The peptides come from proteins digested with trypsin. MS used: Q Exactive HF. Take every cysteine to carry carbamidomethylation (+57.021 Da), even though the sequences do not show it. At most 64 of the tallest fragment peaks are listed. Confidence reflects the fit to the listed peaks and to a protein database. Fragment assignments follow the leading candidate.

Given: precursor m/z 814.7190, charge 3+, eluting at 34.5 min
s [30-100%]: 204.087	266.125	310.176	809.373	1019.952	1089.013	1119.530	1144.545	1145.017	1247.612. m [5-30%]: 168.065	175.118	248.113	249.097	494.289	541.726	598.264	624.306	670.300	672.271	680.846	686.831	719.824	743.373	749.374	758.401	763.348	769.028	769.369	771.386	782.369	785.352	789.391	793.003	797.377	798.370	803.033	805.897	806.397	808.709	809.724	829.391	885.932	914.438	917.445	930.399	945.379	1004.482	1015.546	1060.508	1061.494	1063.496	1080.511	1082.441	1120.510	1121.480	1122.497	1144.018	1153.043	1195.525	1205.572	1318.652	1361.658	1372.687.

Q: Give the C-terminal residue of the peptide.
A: Arginine (R).

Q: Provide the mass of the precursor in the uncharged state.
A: 2441.135 Da, found by subtracting 1.00728 from the m/z and multiplying the difference by 3.

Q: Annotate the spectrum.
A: y1 175.118 | y7 789.391 | y8 917.445 | y9 1004.482 | y10 1119.530 | y11 1247.612 | y11++ 624.306 | y12++ 680.846 | y13++ 749.374 | y14++ 829.391 | y15++ 885.932 | y18++ 1060.508 | y19++ 1089.013 | y20++ 1153.043 | y20+++ 769.028 | b2 266.125 | b6 672.271 | b7 785.352 | b8 945.379 | b9 1082.441 | b9++ 541.726 | b10 1195.525 | b10++ 598.264 | b12++ 719.824 | b13++ 763.348 | y7-H2O 771.386 | y19-NH3++ 1080.511 | y20-H2O++ 1144.018 | y20-NH3++ 1144.545 | b2-H2O 248.113 | b2-NH3 249.097 | precursor-H2O+++ 808.709 | y20+++ 13C 769.369

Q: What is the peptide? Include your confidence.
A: HQGSFDICHIKDSQGHTFATR
Estimated probability: 99%